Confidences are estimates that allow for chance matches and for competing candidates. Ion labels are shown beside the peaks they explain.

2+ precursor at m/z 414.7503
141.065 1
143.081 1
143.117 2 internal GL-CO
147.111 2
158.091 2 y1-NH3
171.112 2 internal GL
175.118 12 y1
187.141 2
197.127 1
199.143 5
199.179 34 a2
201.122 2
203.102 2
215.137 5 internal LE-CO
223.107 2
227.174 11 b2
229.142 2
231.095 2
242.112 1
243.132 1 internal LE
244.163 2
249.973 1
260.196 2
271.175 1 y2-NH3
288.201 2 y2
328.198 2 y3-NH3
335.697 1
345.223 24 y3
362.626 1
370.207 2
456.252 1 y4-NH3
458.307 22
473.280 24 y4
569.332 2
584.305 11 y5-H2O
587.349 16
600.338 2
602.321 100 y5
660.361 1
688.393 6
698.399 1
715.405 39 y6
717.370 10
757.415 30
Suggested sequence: LLEQGLR (0.99)
Modifications: none | Chemical formula: C36H65N11O11 | Calculated monoisotopic mass: 827.4865 Da | Share of listed intensity explained: 69% | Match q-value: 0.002 | Order not shown by the fragments: none

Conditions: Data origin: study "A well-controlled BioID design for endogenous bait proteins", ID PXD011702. The sample under study is from Homo sapiens. Sample conditions: strain: HCT116; material: cells; treatment: doxorubicin and biotin; dose: doxorubicin 1 µM; biotin 50 µM; time: 24 h; medium: McCoy's 5A with dialyzed FBS; extract: streptavidin enrichment of biotinylated proteins. Digestion was done with trypsin. Instrument: Q Exactive. Peaks come from MaxQuant's processed lists, in which most multiply charged fragments are given as 1+.